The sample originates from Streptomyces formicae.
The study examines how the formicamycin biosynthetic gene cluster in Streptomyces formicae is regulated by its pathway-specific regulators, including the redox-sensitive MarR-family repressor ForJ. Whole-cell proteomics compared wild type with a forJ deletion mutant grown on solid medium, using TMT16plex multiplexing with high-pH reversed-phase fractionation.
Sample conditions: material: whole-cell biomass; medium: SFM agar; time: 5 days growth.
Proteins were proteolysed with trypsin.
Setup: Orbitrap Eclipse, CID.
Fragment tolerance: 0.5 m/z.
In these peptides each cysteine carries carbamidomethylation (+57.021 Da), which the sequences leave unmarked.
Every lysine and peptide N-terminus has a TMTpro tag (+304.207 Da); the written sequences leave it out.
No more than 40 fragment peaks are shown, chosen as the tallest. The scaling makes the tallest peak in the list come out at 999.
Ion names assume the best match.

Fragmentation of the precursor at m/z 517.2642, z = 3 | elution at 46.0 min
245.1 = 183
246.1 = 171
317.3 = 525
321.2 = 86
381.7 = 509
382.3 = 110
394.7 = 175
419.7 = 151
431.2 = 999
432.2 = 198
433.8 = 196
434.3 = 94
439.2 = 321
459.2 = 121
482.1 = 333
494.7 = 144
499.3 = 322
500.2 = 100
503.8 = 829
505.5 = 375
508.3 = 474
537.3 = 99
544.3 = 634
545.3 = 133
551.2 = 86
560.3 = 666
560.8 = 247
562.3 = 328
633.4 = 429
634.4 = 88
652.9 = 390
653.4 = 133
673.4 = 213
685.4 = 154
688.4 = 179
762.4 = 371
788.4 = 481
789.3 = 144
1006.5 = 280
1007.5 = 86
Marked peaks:
ion	m/z
y2	246.1
y3	317.3
y4	431.2
y5	544.3
y6	673.4
y7	788.4
y7(2+)	394.7
y8(2+)	459.2
b1	434.3
b2	562.3
b3	633.4
b4	762.4
b5(2+)	439.2
b6	1006.5
b6(2+)	503.8
b7(2+)	560.3
b9(2+)	652.9
b10(2+)	688.4
b7-18(2+)	551.2
y9(2+) or b6-18(2+)	494.7
y4 M+1	432.2
b3 M+1	634.4
y7 M+1	789.3
b6 M+1	1007.5
Match: EQAEDEINAAR [firm, 99%]
PTMs: only the fixed ones
Calculated mass: 1548.7705 Da
Precursor error: +0.2 ppm
Explained intensity: 69%
Measured neutral mass: 1548.771 Da
Order taken from the database: none